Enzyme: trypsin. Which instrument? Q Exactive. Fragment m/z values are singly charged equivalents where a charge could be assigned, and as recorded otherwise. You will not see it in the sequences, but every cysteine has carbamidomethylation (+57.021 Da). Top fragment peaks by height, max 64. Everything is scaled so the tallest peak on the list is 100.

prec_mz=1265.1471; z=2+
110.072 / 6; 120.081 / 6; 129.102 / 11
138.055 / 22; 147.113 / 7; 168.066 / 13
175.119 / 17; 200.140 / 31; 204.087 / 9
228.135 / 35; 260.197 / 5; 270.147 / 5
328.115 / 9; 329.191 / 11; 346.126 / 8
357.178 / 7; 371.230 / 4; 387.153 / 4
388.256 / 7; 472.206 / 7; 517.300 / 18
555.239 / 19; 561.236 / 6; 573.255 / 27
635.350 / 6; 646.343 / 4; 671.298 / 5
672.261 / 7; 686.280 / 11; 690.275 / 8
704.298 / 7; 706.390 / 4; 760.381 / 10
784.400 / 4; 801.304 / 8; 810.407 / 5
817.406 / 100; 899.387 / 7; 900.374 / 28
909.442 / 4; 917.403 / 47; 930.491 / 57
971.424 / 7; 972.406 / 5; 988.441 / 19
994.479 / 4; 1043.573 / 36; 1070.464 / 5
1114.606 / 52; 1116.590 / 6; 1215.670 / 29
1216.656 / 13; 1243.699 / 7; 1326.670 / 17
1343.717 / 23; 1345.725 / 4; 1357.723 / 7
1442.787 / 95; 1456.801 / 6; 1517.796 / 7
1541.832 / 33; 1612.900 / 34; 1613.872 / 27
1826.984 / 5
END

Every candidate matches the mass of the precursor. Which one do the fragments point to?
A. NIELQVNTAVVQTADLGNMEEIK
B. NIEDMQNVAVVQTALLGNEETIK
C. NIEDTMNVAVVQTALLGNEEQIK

Option C. The b and y ions that match come to 4 for A, 5 for B and 21 for C.

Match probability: 0.99
Fragment matches:
m/z 147.113: y1 +K
m/z 260.197: y2 +I
m/z 388.256: y3 +Q
m/z 517.300: y4 +E
m/z 646.343: y5 +E
m/z 760.381: y6 +N
m/z 817.406: y7 +G
m/z 930.491: y8 +L
m/z 1043.573: y9 +L
m/z 1114.606: y10 +A
m/z 1215.670: y11 +T
m/z 1343.717: y12 +Q
m/z 1442.787: y13 +V
m/z 1612.900: y15 +AV
m/z 228.135: b2 +NI
m/z 357.178: b3 +E
m/z 472.206: b4 +D
m/z 573.255: b5 +T
m/z 704.298: b6 +M
m/z 917.403: b8 +NV
m/z 988.441: b9 +A
m/z 129.102: y1-H2O
m/z 371.230: y3-NH3
m/z 555.239: b5-H2O
m/z 686.280: b6-H2O
m/z 801.304: b7-NH3
m/z 899.387: b8-H2O
m/z 900.374: b8-NH3
m/z 971.424: b9-NH3
m/z 200.140: a2
m/z 328.115: EDT-H2O internal
m/z 346.126: EDT internal
m/z 387.153: EEQ internal